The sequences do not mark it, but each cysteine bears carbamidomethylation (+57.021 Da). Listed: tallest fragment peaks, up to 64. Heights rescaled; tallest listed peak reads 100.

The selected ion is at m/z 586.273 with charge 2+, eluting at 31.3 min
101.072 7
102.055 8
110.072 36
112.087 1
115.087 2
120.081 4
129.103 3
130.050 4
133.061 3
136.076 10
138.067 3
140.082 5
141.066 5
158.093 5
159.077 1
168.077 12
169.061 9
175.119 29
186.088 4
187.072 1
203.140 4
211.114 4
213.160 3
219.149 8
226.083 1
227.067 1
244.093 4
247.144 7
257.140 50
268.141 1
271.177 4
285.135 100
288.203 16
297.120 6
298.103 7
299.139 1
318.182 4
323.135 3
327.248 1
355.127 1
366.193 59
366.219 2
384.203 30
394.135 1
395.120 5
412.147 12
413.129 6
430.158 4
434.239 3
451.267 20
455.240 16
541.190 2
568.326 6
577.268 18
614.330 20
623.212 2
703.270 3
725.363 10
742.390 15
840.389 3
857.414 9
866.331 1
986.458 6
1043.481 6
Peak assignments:
y1 +R	175.119
y2 +L	288.203
y3 +Y	451.267
y4 +Y	614.330
y5 +Q	742.390
y6 +D	857.414
y7 +E	986.458
y8 +G	1043.481
b2 +QG	186.088
b4 +ED	430.158
y2-NH3	271.177
y3-NH3	434.239
y5-NH3	725.363
y6-NH3	840.389
b2-H2O	168.077
b2-NH3	169.061
b3-H2O	297.120
b3-NH3	298.103
b4-H2O	412.147
b4-NH3	413.129
b5-NH3	541.190
b6-H2O	703.270
b7-H2O	866.331
a1	101.072
a2	158.093
prec-H2O^2	577.268
imm E	102.055
imm R-NH3	112.087
imm Y	136.076
Peptide call: QGEDQYYLR (confidence 99%)
Monoisotopic mass: 1170.5306 Da
Share of listed intensity explained: 40%
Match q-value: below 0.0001
Protein: Clusterin (CLU, P10909)
Organism: Homo sapiens
Neutral mass: 1170.531 Da
Cleavage: one end was not made by the enzyme
Order not fixed by the main ion series: none

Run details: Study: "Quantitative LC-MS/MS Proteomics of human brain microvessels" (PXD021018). Material from Homo sapiens was analysed. Sample details: material: brain microvessels; extract: tryptic peptides (FASP). The sample was digested using trypsin. Tandem mass spectra were obtained on Q Exactive HF by means of HCD fragmentation.